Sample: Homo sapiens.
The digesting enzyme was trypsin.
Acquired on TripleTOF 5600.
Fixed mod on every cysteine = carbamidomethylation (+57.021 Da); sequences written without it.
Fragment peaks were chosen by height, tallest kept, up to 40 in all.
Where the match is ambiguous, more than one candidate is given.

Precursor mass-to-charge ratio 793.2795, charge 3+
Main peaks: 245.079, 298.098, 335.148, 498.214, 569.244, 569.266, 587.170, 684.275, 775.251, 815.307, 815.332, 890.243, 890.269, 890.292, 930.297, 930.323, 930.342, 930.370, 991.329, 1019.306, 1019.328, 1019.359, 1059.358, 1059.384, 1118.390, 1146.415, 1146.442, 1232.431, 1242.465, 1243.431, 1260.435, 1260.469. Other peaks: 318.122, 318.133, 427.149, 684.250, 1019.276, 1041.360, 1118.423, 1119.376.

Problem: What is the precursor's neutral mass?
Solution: 2376.817 Da [(m/z − 1.00728) × 3].

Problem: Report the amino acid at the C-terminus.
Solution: Arginine, written R.

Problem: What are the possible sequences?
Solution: HCECSTDEVNSEDMDAYCR
Estimated confidence: confident, 99%

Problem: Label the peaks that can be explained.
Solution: b2 (298.098), y2-NH3 (318.122), y2 (335.148), y3 (498.214), y4 (569.244), b4 (587.170), y5 (684.275), b6 (775.251), y6 (815.307), b7 (890.269), y7 (930.342), a8 (991.329), b8 (1019.328), y8-H2O (1041.360), y8 (1059.384), b9 (1118.390), y9 (1146.415), b10 (1232.431), y10-H2O (1242.465), y10-NH3 (1243.431), y10 (1260.469)

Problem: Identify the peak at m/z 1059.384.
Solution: The peak at m/z 1059.384 belongs to y8, i.e. the last 8 residues (EDMDAYCR), charge 1+.

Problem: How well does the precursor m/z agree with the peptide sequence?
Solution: The m/z should be 793.2857 in theory, so the error is -7.8 ppm.